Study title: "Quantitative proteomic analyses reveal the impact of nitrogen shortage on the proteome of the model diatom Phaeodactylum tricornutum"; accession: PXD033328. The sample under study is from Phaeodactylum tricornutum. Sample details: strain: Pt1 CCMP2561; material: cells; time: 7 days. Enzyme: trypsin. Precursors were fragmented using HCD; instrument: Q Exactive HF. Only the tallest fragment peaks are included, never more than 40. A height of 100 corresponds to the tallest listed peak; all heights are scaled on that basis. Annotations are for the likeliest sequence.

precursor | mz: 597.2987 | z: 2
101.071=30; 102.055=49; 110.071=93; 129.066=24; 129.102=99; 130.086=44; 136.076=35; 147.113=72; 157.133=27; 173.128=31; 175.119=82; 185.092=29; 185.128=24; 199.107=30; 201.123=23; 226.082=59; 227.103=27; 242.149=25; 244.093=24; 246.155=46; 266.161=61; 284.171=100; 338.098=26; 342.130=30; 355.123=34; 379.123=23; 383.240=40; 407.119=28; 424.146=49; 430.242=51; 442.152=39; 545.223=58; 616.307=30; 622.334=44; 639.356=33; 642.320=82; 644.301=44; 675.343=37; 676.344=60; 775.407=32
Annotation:
  147.113 y1
  284.171 y2
  383.240 y3
  639.356 y5
  226.082 b2
  355.123 b3
  442.152 b4
  129.102 y1-H2O
  130.086 y1-NH3
  266.161 y2-H2O
  622.334 y5-NH3
  338.098 b3-NH3
  424.146 b4-H2O
  101.071 imm(Q)
  102.055 imm(E)
  110.071 imm(H)
Peptide call: [-17.0265]-QNESLQQVHK (99%)
Modified residues: cyclisation to pyroglutamate on the N-terminus | Elemental formula: C50H80N16O18 | Mass error: -0.7 ppm | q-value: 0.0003 | Protein: Uncharacterized protein (PHATRDRAFT_49838, B7GC08) | Precursor neutral mass: 1192.583 Da | Order not fixed by the main ion series: Q1-N2